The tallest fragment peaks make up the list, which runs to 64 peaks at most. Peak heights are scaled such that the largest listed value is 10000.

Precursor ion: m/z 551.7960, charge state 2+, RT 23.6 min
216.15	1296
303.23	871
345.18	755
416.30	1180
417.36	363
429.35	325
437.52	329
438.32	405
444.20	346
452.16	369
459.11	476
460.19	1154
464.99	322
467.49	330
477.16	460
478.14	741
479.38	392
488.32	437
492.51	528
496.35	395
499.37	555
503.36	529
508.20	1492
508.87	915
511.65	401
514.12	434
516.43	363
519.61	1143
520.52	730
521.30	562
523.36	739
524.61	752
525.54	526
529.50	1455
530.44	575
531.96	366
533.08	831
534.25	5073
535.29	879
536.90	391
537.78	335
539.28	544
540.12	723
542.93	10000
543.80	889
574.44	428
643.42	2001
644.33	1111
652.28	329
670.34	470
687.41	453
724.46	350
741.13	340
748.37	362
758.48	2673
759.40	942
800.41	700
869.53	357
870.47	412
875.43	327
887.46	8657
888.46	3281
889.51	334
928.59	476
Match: SKEDNLIQR (99%)
Intensity explained: 61%; Cleavages seen: 8 of 8; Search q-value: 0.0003; Protein: Alanine--tRNA ligase (alaS, Q18BE7); Location: 725-733; Order taken from the database: none
Marked peaks: 216.15 is b(2); 303.23 is y(2); 345.18 is b(3); 416.30 is y(3); 417.36 is y(3) 13C; 460.19 is b(4); 508.20 is y(8)++; 529.50 is y(4); 530.44 is y(4) 13C; 542.93 is prec-H2O++; 643.42 is y(5); 644.33 is y(5) 13C; 670.34 is b(6)-NH3; 687.41 is b(6); 758.48 is y(6); 759.40 is y(6) 13C; 800.41 is b(7); 869.53 is y(7)-H2O; 870.47 is y(7)-NH3; 887.46 is y(7); 888.46 is y(7) 13C; 928.59 is b(8)

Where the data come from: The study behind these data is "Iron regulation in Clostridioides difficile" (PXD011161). The sample material stems from Clostridioides difficile 050-P50-2011. Experimental condition: material: cells (cytoplasmic proteome); genotype: wild type; treatment: high iron; dose: 15 µM iron; time: exponential growth phase; medium: Clostridium difficile minimal medium (CDMM). Protease: trypsin. For these measurements the instrument was LTQ Orbitrap Elite and fragmentation was done by CID. Low-resolution MS/MS; allow 0.5 m/z on fragment masses.